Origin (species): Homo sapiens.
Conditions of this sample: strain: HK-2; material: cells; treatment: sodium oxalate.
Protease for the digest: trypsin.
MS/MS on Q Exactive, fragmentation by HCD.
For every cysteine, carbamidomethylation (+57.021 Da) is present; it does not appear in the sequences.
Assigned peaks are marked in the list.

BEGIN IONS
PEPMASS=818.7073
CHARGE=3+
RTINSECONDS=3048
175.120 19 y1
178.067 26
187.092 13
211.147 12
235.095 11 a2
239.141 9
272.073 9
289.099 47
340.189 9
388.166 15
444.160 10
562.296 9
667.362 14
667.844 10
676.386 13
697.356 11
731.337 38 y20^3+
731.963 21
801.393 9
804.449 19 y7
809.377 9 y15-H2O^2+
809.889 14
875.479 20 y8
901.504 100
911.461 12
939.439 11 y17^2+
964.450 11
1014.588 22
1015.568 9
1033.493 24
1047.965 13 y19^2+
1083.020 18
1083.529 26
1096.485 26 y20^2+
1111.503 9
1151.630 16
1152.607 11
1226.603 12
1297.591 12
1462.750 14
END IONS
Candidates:
1) MMPGCEIYSDSGNHASMIQGIR [90%]
Modifications: only the fixed ones | Calculated monoisotopic mass: 2453.0596 Da | Precursor mass error: +16.5 ppm | Matched intensity: 23% | Bond coverage: 6 of 21 | From protein: 5-aminolevulinate synthase, non-specific, mitochondrial (ALAS1, P13196) | Residues whose order the peaks leave open: G4-C5, E6-H14, S16-I21